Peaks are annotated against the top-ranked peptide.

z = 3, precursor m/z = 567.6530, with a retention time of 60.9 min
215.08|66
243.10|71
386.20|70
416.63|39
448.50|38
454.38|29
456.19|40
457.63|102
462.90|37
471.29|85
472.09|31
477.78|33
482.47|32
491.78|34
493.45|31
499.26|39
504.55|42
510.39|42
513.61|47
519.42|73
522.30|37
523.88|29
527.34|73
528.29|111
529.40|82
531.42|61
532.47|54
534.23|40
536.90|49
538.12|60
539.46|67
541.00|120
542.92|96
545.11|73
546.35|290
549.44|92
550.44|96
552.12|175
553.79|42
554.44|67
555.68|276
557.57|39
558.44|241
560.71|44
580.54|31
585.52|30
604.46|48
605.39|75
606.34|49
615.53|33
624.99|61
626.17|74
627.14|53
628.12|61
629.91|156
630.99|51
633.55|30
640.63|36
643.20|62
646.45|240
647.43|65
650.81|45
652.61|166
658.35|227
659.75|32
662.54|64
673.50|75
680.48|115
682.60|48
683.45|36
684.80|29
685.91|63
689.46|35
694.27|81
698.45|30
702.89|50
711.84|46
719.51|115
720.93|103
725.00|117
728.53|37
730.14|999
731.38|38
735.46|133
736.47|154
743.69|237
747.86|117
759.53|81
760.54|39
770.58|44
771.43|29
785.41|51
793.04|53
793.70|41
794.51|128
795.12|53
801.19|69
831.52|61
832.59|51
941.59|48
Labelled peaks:
y7: 719.51
y14^2: 730.14
y15^2 +E: 794.51
b2 +IE: 243.10
y5-17: 546.35
y14-18^2: 720.93
b7-18: 736.47
y13^2 or b6-17: 680.48
Candidates, best first:
1) IEVVK[+57.0215]AGDLGVDLTSK, probability 0.55
2) IEVVKAGD[+57.0215]LGVDLTSK, probability 0.15
The peaks do not settle the modification site.
Observed mass: 1699.937 Da

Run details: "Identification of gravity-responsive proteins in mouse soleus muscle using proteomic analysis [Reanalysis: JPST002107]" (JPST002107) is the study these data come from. The material is from Mus musculus. The enzyme used for digestion was trypsin. Measured on LTQ Orbitrap Elite (CID). Fragment masses are of low resolution, good to about 0.5 m/z.